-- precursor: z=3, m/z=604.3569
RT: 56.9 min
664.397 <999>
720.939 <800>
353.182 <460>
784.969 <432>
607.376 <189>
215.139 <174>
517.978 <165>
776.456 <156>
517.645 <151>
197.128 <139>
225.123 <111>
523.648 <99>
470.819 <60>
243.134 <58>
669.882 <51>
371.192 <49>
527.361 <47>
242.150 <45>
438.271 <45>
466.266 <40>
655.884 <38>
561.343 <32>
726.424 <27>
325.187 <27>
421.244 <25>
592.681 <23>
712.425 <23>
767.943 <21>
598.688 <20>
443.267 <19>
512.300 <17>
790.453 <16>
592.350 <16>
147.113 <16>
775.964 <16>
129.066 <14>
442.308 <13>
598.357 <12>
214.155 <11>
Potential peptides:
#1 ELQINC(cam)LGLLRQLLK | very high, 99%
Matched intensity: 83%; Neutral mass: 1810.049 Da
Peaks accounted for: 147.113 y1+, 442.308 y7++, 470.819 y8++, 527.361 y9++, 607.376 y10++, 664.397 y11++, 720.939 y12++, 784.969 y13++, 523.648 y13+++, 561.343 y14+++, 243.134 b2+, 371.192 b3+, 655.884 y11-NH3++, 712.425 y12-NH3++, 776.456 y13-NH3++, 225.123 b2-H2O+, 353.182 b3-H2O+, 466.266 b4-H2O+, 215.139 a2+, 598.357 parent-H2O+++, 214.155 internal LQ-CO, 242.150 internal LQ, 598.688 parent-H2O+++ isotope

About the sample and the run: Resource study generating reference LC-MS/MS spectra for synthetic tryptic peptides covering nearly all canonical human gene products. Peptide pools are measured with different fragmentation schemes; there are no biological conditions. Sample conditions: run type: standard. The fragmentation method was HCD. Sample: chemically synthesised peptides.